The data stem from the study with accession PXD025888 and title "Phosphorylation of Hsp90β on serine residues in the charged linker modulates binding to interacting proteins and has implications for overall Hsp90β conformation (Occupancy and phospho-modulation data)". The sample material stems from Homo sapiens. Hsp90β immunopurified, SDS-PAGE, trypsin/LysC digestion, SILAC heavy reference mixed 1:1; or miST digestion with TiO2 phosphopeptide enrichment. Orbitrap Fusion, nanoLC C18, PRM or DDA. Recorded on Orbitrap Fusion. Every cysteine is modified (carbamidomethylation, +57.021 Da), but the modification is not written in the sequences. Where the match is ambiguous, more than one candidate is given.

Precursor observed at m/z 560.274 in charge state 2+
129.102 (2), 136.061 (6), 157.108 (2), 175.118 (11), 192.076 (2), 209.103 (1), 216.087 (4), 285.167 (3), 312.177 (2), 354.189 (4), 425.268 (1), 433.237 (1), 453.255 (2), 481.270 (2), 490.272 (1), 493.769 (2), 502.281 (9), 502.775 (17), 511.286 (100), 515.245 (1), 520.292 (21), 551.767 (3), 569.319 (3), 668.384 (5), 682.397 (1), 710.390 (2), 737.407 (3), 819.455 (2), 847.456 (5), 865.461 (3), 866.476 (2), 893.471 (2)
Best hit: RQS(ph)VSGLHR (confidence 0.99)
Molecular formula: C42H75N18O16P
Monoisotopic mass: 1118.5346 Da
Share of listed intensity explained: 68%
From protein: Leucine-rich repeat-containing protein 47 (LRRC47, Q8N1G4)
Location: 429-437
Species: Homo sapiens
Measured neutral mass: 1118.533 Da
Residues whose order the peaks leave open: R1-Q2, S5-G6
Assignments: 157.11 [y1-H2O]; 175.12 [y1]; 285.17 [b2]; 312.18 [y2]; 354.19 [b3-H3PO4]; 425.27 [y3]; 433.24 [y8-H3PO4^2]; 453.26 [b4-H3PO4]; 511.29 [parent-H3PO4^2]; 551.77 [parent-NH3^2]; 569.32 [y5]; 668.38 [y6]; 710.39 [b7-H3PO4]; 737.41 [y7-H3PO4]; 847.46 [b8-H3PO4]; 865.46 [y8-H3PO4]; 866.48 [y8-H3PO4 isotope]